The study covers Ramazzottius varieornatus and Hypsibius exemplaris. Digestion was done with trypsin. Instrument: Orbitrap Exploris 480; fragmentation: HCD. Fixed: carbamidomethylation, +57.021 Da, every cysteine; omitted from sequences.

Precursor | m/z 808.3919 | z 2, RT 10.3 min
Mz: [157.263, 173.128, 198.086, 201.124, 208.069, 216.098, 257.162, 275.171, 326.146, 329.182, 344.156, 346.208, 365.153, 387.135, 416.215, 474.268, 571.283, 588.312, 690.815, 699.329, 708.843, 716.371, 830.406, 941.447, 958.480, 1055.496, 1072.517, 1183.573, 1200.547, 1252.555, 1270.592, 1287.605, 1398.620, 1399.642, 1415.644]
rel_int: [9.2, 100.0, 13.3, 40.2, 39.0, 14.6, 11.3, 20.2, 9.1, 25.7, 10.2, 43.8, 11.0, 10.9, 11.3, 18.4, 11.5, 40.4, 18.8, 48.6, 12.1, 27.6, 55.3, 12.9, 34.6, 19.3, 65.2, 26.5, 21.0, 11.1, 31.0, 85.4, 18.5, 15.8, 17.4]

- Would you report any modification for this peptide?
  No modifications to list.

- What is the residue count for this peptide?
  Residues: 14.

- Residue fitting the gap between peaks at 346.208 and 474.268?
  Between the peaks lies a gap of 128.060, matching glutamine (Q), for which the residue mass is 128.059.

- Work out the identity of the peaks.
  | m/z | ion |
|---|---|
| 275.171 | y2 |
| 346.208 | y3 |
| 474.268 | y4 |
| 588.312 | y5 |
| 716.371 | y6 |
| 830.406 | y7 |
| 958.480 | y8 |
| 1072.517 | y9 |
| 1287.605 | y11 |
| 201.124 | b2 |
| 329.182 | b3 |
| 416.215 | b4 |
| 1270.592 | b11 |
| 257.162 | y2-H2O |
| 571.283 | y5-NH3 |
| 941.447 | y8-NH3 |
| 1055.496 | y9-NH3 |
| 173.128 | a2 |
| 198.086 | internal QS-H2O |
| 216.098 | internal QS |
| 326.146 | internal QSQ-H2O |
| 344.156 | internal QSQ |

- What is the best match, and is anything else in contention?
  TVQSQNQNQNQAQK
Assignment confidence: 99%

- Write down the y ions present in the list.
  y2, y3, y4, y5, y6, y7, y8, y9 and y11.

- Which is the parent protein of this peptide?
  Uncharacterized protein (RvY_00879-1, A0A1D1ULI0, Ramazzottius varieornatus), residues 562 to 575.

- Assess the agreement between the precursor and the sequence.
  Using the theoretical m/z of 808.3928, one obtains an error of -1.1 ppm.

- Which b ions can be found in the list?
  b2, b3, b4 and b11.